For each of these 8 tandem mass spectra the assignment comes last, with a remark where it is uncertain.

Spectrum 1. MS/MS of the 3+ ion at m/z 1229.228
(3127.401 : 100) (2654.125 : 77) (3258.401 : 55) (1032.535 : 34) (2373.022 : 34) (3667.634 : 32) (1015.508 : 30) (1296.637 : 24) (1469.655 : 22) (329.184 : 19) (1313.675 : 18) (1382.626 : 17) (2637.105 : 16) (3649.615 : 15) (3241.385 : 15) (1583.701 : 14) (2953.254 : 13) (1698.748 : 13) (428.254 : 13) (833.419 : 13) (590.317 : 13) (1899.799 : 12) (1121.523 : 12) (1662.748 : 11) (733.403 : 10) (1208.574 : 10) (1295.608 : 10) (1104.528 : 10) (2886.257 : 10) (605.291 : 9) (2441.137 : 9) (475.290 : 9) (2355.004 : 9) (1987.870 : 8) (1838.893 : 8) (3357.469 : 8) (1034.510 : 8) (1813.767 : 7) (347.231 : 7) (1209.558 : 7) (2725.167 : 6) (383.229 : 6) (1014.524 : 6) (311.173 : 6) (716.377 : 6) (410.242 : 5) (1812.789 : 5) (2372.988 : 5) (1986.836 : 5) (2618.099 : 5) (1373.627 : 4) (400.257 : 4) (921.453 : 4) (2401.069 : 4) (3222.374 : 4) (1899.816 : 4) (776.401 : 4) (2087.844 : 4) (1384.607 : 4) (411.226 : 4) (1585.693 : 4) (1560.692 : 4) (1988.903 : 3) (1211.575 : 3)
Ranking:
1. QSLVPAHPMAPPSPSTTSSNN(deam)NSSSSSNSGWDQLSK	55%
2. QSLVPAHPMAPPSPSTTSSN(deam)NNSSSSSNSGWDQLSK	30%
3. QSLVPAHPMAPPSPSTTSSNNN(deam)SSSSSNSGWDQLSK	10%
Same sequence; the site is what is uncertain.
Fragment ions for the first candidate:
- y3, 347.231
- y4, 475.290
- y5, 590.317
- y6, 776.401
- y7, 833.419
- y9, 1034.510
- y10, 1121.523
- y11, 1208.574
- y12, 1295.608
- y13, 1382.626
- y14, 1469.655
- y15, 1583.701
- y16, 1698.748
- y17, 1812.789
- y18, 1899.799
- y19, 1986.836
- y20, 2087.844
- y23, 2373.022
- y26, 2654.125
- y27, 2725.167
- y29, 2953.254
- y32, 3258.401
- y33, 3357.469
- b3, 329.184
- b4, 428.254
- b7, 733.403
- b10, 1032.535
- b13, 1313.675
- y23-H2O, 2355.004
- y26-NH3, 2637.105
- y32-NH3, 3241.385
- b3-H2O, 311.173
- b4-H2O, 410.242
- b4-NH3, 411.226
- b7-NH3, 716.377
- b10-H2O, 1014.524
- b10-NH3, 1015.508
- b13-NH3, 1296.637
- a4, 400.257
- internal PAHPMA, 605.291

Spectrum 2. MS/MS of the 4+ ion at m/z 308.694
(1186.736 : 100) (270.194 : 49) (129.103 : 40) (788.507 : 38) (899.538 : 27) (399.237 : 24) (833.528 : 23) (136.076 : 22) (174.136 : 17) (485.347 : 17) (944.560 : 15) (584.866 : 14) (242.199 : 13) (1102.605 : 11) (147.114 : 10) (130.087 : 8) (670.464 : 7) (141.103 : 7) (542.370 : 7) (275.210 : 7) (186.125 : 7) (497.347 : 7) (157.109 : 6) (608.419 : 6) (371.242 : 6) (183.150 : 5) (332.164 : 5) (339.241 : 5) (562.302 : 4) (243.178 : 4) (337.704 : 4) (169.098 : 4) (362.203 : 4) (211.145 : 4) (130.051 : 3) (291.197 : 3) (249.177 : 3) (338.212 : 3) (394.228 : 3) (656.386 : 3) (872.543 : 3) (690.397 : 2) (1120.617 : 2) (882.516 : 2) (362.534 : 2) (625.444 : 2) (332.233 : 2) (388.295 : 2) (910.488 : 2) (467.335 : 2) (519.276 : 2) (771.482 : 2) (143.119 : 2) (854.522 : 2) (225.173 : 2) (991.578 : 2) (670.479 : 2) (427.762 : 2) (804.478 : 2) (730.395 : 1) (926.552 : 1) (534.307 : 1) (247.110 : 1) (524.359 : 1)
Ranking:
1. RLEYK(cam)PIKK	75%
2. something else	25%
Fragment ions:
- y1, 147.114
- y2, 275.210
- y3, 388.295
- y4, 485.347
- y4^2, 243.178
- y5, 670.464
- y6, 833.528
- b2, 270.194
- b3, 399.237
- b4, 562.302
- y1-H2O, 129.103
- y1-NH3, 130.087
- y4-H2O, 467.335
- y7-H2O, 944.560
- b5-NH3, 730.395
- a2, 242.199
- a3, 371.242
- a4, 534.307
- internal PIK, 339.241
- internal K(cam)PIK, 524.359
- imm(Y), 136.076

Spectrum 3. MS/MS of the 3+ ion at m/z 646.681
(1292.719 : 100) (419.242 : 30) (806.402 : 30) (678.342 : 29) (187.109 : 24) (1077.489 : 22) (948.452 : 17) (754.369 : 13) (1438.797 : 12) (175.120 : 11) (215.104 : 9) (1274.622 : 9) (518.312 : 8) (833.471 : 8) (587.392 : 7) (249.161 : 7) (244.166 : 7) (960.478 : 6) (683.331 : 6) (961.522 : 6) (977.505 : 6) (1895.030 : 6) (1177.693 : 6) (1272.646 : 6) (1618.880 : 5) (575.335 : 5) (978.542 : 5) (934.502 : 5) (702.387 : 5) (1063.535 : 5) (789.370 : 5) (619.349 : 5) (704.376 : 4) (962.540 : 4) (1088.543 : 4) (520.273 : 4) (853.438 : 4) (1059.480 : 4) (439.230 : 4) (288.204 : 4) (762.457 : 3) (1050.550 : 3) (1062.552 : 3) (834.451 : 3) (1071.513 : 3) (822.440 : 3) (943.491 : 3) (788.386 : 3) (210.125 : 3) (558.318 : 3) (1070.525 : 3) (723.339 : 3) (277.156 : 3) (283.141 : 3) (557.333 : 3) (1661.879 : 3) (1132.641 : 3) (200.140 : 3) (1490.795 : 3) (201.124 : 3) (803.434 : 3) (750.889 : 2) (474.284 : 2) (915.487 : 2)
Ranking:
1. YLKDVTLQK(carb)QC(cam)VPFR	90%
Fragment ions:
- y1, 175.120
- y3, 419.242
- y3^2, 210.125
- y4, 518.312
- y5, 678.342
- y6, 806.402
- y7, 977.505
- y13, 1661.879
- b2, 277.156
- b5, 619.349
- b9, 1132.641
- y6-NH3, 789.370
- y7-NH3, 960.478
- y8-NH3, 1088.543
- y13-H2O^2, 822.440
- b6-H2O, 702.387
- a2, 249.161

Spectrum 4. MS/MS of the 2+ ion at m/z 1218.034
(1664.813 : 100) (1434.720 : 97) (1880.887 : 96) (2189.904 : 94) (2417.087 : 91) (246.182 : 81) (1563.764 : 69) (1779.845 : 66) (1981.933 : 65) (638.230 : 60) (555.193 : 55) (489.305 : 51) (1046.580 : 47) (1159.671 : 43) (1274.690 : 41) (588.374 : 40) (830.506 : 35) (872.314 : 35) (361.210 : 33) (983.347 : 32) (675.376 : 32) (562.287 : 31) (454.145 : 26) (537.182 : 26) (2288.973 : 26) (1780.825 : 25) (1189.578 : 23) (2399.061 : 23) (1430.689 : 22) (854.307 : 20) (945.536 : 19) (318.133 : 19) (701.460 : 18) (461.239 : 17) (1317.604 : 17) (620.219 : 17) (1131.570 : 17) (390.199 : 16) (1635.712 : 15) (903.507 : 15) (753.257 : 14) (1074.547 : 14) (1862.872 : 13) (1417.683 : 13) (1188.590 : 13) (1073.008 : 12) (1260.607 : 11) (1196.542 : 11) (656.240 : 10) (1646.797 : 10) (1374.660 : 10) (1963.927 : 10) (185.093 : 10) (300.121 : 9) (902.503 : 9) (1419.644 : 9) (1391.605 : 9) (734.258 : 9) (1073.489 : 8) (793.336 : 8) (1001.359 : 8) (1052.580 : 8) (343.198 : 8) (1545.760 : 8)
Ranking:
1. C(pyrocam)FYTTDTEC(cam)DLTDEIVKDVK	75%
2. something else	25%
Fragment ions:
- y2, 246.182
- y3, 361.210
- y4, 489.305
- y5, 588.374
- y6, 701.460
- y7, 830.506
- y8, 945.536
- y9, 1046.580
- y10, 1159.671
- y11, 1274.690
- y12, 1434.720
- y13, 1563.764
- y14, 1664.813
- y15, 1779.845
- y16, 1880.887
- y17, 1981.933
- y18^2, 1073.008
- b3, 454.145
- b4, 555.193
- b5, 656.240
- b7, 872.314
- b8, 1001.359
- b18, 2189.904
- b19, 2288.973
- y3-H2O, 343.198
- y12-NH3, 1417.683
- y13-H2O, 1545.760
- y14-H2O, 1646.797
- y16-H2O, 1862.872
- y17-H2O, 1963.927
- b4-H2O, 537.182
- b5-H2O, 638.230
- b6-H2O, 753.257
- b7-H2O, 854.307
- b8-H2O, 983.347
- internal TTD-H2O, 300.121
- internal TTD, 318.133

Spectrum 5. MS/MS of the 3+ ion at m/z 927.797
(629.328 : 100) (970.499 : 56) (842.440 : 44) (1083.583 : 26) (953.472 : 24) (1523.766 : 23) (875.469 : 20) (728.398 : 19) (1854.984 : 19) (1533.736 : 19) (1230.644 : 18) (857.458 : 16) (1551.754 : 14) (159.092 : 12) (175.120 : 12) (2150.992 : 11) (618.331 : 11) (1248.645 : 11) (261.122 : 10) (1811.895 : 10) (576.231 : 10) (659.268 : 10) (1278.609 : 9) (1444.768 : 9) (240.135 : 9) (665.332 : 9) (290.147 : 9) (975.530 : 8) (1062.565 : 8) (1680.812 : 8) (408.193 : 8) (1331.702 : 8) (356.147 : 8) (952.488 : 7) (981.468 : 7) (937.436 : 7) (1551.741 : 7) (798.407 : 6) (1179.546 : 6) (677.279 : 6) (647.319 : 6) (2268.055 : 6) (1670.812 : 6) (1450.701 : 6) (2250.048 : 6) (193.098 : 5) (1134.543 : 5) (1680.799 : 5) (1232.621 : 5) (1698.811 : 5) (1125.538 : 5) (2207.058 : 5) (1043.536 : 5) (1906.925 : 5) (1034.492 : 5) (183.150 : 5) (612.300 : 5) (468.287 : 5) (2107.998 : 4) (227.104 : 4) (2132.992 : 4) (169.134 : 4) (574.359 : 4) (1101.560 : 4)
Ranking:
1. EKPYFPIPEE(cam)YTFIQNVPLEDR	70%
2. something else	30%
Fragment ions:
- y1, 175.120
- y2, 290.147
- y5, 629.328
- y6, 728.398
- y7, 842.440
- y8, 970.499
- y9, 1083.583
- y10, 1230.644
- y11, 1331.702
- y15, 1906.925
- b5, 665.332
- b7, 875.469
- b9, 1101.560
- b11, 1450.701
- b12, 1551.741
- b13, 1698.811
- b14, 1811.895
- y5-NH3, 612.300
- y8-H2O, 952.488
- y8-NH3, 953.472
- b2-H2O, 240.135
- b5-H2O, 647.319
- b7-H2O, 857.458
- b12-H2O, 1533.736
- b13-H2O, 1680.799
- a13, 1670.812
- internal PE, 227.104
- internal PYF, 408.193
- internal PEE(cam)Y, 576.231
- internal PYFPI, 618.331
- internal PEE(cam)YT, 677.279

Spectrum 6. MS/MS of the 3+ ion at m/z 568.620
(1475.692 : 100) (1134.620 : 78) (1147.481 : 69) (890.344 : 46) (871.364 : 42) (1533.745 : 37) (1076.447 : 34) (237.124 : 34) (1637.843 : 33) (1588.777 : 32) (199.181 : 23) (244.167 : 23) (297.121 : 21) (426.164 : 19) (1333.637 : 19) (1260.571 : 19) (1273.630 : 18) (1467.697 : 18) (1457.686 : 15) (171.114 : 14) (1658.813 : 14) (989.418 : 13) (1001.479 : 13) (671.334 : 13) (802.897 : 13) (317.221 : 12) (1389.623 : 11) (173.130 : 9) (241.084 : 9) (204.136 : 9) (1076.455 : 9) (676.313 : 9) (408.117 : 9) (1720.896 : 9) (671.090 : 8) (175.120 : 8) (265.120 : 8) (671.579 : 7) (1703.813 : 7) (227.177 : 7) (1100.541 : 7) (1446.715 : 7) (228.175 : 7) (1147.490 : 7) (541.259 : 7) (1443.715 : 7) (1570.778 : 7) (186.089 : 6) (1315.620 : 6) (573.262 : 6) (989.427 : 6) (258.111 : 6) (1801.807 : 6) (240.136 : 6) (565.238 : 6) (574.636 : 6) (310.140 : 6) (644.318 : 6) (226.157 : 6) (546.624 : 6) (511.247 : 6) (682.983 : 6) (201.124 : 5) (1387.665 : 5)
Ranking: not identified

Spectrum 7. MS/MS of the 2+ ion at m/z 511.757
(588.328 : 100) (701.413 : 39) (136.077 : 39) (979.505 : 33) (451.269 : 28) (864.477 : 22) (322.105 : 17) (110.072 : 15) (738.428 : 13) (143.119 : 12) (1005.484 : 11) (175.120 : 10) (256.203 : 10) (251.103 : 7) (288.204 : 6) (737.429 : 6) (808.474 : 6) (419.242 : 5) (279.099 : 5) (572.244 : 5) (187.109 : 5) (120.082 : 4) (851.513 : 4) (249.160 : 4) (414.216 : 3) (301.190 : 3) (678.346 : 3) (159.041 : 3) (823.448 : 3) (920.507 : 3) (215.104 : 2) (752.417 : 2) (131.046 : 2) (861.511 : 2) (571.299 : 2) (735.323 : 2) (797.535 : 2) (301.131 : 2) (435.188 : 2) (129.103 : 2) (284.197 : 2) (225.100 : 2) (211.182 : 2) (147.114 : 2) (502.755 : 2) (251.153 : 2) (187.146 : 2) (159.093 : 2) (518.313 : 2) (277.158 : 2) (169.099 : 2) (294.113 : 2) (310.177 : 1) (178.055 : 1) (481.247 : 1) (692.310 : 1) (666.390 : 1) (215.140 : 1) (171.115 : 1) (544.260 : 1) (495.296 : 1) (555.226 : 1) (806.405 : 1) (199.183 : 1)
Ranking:
1. (carb)-DYLHYIR	85%
2. something else	15%
Fragment ions:
- y1, 175.120
- y2, 288.204
- y3, 451.269
- y4, 588.328
- y5, 701.413
- y6, 864.477
- b1, 159.041
- b2, 322.105
- b3, 435.188
- b4, 572.244
- y4-NH3, 571.299
- a1, 131.046
- a2, 294.113
- precursor-H2O^2, 502.755
- internal YL-CO, 249.160
- internal LH, 251.153
- internal YL, 277.158
- internal HY, 301.131
- internal YLH, 414.216
- imm(H), 110.072
- imm(Y), 136.077

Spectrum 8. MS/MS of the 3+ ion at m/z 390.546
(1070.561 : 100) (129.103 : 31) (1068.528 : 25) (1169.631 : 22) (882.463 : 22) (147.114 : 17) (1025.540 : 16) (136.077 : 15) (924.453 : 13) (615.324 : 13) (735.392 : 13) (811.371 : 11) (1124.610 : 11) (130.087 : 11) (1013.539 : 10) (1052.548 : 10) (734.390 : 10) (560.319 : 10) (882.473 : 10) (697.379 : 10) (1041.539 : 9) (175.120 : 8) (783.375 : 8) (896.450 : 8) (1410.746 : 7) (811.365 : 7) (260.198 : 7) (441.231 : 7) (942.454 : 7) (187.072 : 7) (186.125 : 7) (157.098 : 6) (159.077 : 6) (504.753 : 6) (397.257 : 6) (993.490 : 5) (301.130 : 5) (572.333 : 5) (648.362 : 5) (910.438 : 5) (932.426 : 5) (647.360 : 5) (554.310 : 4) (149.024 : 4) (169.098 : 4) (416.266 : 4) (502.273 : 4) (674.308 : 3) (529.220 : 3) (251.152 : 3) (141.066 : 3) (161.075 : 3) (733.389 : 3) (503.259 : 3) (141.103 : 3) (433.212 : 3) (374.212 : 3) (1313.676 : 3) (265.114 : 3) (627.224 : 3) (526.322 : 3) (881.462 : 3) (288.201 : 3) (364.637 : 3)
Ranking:
1. VGMK(cam)HYHLK	60%
2. (cam)-VGMKHYHLK	10%
3. VGM(cam)KHYHLK	5%
4. something else	25%
Same sequence; the site is what is uncertain.
Fragment ions for the first candidate:
- y1, 147.114
- y2, 260.198
- y3, 397.257
- y4, 560.319
- y5, 697.379
- y7, 1013.539
- y8, 1070.561
- b2, 157.098
- b7, 910.438
- y1-NH3, 130.087
- b8-H2O^2, 503.259
- a2, 129.103
- precursor, 1169.631
- imm(Y), 136.077

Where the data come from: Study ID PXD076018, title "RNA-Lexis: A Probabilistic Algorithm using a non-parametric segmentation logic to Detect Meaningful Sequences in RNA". The sample was sourced from Homo sapiens. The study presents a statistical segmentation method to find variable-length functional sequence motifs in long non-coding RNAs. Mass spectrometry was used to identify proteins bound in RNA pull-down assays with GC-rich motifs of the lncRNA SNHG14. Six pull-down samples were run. Protein digestion was performed with trypsin. Analysis was carried out on Orbitrap Exploris 480. Peaks come from MaxQuant's processed lists, in which most multiply charged fragments are given as 1+.